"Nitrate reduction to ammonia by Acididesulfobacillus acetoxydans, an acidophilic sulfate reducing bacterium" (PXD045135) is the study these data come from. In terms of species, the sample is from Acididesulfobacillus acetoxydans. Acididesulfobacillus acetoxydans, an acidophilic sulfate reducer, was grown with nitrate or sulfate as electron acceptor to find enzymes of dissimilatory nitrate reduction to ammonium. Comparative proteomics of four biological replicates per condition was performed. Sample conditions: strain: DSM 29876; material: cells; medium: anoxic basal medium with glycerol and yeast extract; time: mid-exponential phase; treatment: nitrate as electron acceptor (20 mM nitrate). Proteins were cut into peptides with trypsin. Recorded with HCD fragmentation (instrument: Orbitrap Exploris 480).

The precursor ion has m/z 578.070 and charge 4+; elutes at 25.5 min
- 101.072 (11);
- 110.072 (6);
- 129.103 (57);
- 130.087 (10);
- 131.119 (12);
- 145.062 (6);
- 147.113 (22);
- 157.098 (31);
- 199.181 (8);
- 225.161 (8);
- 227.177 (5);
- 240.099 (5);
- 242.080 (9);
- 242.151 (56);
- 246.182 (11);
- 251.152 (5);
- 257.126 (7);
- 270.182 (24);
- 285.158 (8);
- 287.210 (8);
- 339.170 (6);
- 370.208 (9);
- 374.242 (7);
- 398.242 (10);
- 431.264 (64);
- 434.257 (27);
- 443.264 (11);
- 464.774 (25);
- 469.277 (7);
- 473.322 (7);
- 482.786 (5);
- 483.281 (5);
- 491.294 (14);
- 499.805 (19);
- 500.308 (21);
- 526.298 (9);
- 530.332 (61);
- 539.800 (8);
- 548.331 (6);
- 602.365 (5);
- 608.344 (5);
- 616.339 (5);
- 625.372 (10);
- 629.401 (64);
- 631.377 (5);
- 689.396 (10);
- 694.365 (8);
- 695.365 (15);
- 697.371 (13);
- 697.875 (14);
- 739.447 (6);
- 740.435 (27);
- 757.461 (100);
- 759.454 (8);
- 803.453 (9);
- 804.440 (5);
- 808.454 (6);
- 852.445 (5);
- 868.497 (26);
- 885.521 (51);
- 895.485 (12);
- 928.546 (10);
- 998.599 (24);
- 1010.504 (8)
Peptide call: HLTDEGAKLIVTDINSEAVKR
Certainty: 0.90
Mods: none | Calculated monoisotopic mass: 2308.2387 Da | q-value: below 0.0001 | From protein: Leucine dehydrogenase (DEACI_2530, A0A8S0WGR4) | Protein positions: 191-211 | Protein's organism: Acididesulfobacillus acetoxydans | Residues the ladder does not order: H1-L2, T3-I10, V11-D13, I14-N15, A18-R21
Annotated peaks: y4 = 473.322, y5 = 602.365, y6 = 689.396, y11 2+ = 616.339, b2 = 251.152, b10 2+ = 539.800, b13 2+ = 697.371, imm(H) = 110.072, b13 2+ 13C = 697.875
Probably mixed in: GVLQQVVGQVK/2 at m/z 577.85, with y1 = 147.113, b2 = 157.098, y2 = 246.182, b3 = 270.182, y3 = 374.242, b4 = 398.242, y4 = 431.264, b5 = 526.298, y5 = 530.332, b6 = 625.372, y6 = 629.401, y7 = 757.461, y8 = 885.521, y9 = 998.599